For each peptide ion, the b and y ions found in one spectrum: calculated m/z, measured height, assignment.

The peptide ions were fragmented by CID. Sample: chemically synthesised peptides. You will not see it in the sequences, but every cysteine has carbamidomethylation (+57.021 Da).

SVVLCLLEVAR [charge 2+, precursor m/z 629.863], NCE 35
187.108,6(b2) 246.156,22(y2) 286.176,26(b3)
345.224,33(y3) 399.260,15(b4) 430.737,4(y7²⁺)
474.267,100(y4) 487.279,11(y8²⁺) 536.813,60(y9²⁺)
559.291,9(b5) 587.351,38(y5) 672.375,14(b6)
700.435,27(y6) 785.459,30(b7) 860.466,76(y7)
914.502,16(b8) 973.550,47(y8) 1013.570,18(b9)
1072.618,28(y9) 1084.607,17(b10)

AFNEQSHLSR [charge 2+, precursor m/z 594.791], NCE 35
219.113,3(b2) 262.151,23(y2) 333.156,6(b3)
375.235,26(y3) 462.198,23(b4) 464.220,9(b8²⁺)
485.739,97(y8²⁺) 507.736,100(b9²⁺) 512.294,34(y4)
559.273,31(y9²⁺) 599.326,14(y5) 677.289,6(b6)
727.385,54(y6) 814.348,17(b7) 856.427,29(y7)
927.432,20(b8) 970.470,34(y8) 1014.464,14(b9)

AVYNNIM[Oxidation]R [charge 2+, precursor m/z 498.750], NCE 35
171.113,7(b2) 175.119,9(y1) 322.154,14(y2)
334.176,5(b3) 413.697,100(y6²⁺) 435.238,7(y3)
448.219,3(b4) 463.232,6(y7²⁺) 549.281,9(y4)
562.262,3(b5) 663.324,20(y5) 675.346,4(b6)
822.381,7(b7) 826.388,34(y6)

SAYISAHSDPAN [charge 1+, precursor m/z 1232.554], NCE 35
593.293,2(b6) 640.269,10(y6) 711.306,4(y7)
730.352,19(b7) 798.338,9(y8) 817.384,17(b8)
911.422,4(y9) 932.411,100(b9) 1029.464,2(b10)
1074.485,5(y10) 1100.501,27(b11)

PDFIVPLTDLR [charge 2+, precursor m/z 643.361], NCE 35
213.087,4(b2) 288.203,9(y2) 360.155,15(b3)
407.245,2(y7²⁺) 473.239,20(b4) 504.278,2(y4)
537.321,1(y9²⁺) 572.308,59(b5) 594.835,1(y10²⁺)
617.362,2(y5) 714.414,100(y6) 813.483,31(y7)
883.492,1(b8) 926.567,8(y8) 998.519,9(b9)
1073.635,7(y9) 1188.662,2(y10)

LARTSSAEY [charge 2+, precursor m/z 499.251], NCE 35
182.081,38(y1) 185.128,1(b2) 311.124,7(y2)
341.230,6(b3) 344.193,2(b7²⁺) 382.161,4(y3)
408.714,58(b8²⁺) 442.277,2(b4) 469.193,3(y4)
529.309,6(b5) 616.341,7(b6) 657.273,4(y6)
687.378,35(b7) 813.374,4(y7) 816.421,100(b8)

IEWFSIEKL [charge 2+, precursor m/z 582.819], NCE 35
243.134,38(b2) 260.197,6(y2) 389.239,8(y3)
429.213,16(b3) 461.755,10(y7²⁺) 502.324,8(y4)
517.271,32(b8²⁺) 526.277,9(y8²⁺) 576.282,4(b4)
589.356,12(y5) 663.314,4(b5) 736.424,28(y6)
776.398,7(b6) 905.440,19(b7) 922.503,100(y7)
1033.535,12(b8) 1051.546,6(y8)